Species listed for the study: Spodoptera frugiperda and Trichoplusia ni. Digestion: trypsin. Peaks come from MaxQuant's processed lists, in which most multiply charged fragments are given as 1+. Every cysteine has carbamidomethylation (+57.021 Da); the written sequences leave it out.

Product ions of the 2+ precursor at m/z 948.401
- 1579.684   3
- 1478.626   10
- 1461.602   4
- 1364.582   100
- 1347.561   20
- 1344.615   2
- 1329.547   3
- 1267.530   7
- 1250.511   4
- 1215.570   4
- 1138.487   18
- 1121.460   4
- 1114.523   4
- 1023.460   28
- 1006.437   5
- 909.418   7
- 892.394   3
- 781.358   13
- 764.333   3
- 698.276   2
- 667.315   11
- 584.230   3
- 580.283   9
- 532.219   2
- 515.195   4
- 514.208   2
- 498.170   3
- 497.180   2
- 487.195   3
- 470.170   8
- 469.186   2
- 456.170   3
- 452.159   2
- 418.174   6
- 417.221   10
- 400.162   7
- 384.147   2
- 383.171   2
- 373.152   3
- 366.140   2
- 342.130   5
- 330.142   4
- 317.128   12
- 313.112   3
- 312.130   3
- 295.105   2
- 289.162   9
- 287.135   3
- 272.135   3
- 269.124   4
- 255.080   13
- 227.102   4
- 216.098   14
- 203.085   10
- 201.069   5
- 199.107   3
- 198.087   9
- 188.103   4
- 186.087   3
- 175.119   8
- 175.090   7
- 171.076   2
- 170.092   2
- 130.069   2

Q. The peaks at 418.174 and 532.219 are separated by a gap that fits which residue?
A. Peak-to-peak difference 114.045; matches asparagine (N), residue mass 114.043.

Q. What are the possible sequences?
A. MANTNPEDNQNSYQNR
Match confidence: very strong, 99%

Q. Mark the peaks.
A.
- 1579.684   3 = y13
- 1478.626   10 = y12
- 1461.602   4 = y12-NH3
- 1364.582   100 = y11
- 1347.561   20 = y11-NH3
- 1344.615   2 = unassigned
- 1329.547   3 = unassigned
- 1267.530   7 = y10
- 1250.511   4 = y10-NH3
- 1215.570   4 = unassigned
- 1138.487   18 = y9
- 1121.460   4 = y9-NH3
- 1114.523   4 = unassigned
- 1023.460   28 = y8
- 1006.437   5 = y8-NH3
- 909.418   7 = y7
- 892.394   3 = y7-NH3
- 781.358   13 = y6
- 764.333   3 = y6-NH3
- 698.276   2 = int. PEDNQN
- 667.315   11 = y5
- 584.230   3 = int. PEDNQ
- 580.283   9 = y4
- 532.219   2 = b5
- 515.195   4 = b5-NH3
- 514.208   2 = b5-H2O
- 498.170   3 = unassigned
- 497.180   2 = unassigned
- 487.195   3 = unassigned
- 470.170   8 = unassigned
- 469.186   2 = unassigned
- 456.170   3 = int. NPED
- 452.159   2 = unassigned
- 418.174   6 = b4
- 417.221   10 = y3
- 400.162   7 = b4-H2O
- 384.147   2 = unassigned
- 383.171   2 = unassigned
- 373.152   3 = unassigned
- 366.140   2 = unassigned
- 342.130   5 = int. PED
- 330.142   4 = int. NTN
- 317.128   12 = b3
- 313.112   3 = unassigned
- 312.130   3 = int. NTN-H2O
- 295.105   2 = unassigned
- 289.162   9 = y2
- 287.135   3 = int. ANT
- 272.135   3 = y2-NH3
- 269.124   4 = int. ANT-H2O
- 255.080   13 = unassigned
- 227.102   4 = int. PE
- 216.098   14 = int. NT
- 203.085   10 = b2
- 201.069   5 = unassigned
- 199.107   3 = int. PE-CO
- 198.087   9 = int. NT-H2O
- 188.103   4 = int. NT-CO
- 186.087   3 = int. AN
- 175.119   8 = y1
- 175.090   7 = a2
- 171.076   2 = unassigned
- 170.092   2 = unassigned
- 130.069   2 = unassigned

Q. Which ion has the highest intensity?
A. m/z 1364.582 represents y11, namely the last 11 residues (PEDNQNSYQNR), charge 1+.

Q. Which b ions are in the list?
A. b2, b3, b4 and b5.

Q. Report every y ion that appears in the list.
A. y1, y2, y3, y4, y5, y6, y7, y8, y9, y10, y11, y12 and y13.

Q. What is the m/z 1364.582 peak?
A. At m/z 1364.582: y11, corresponding to the last 11 residues (PEDNQNSYQNR), charge 1+.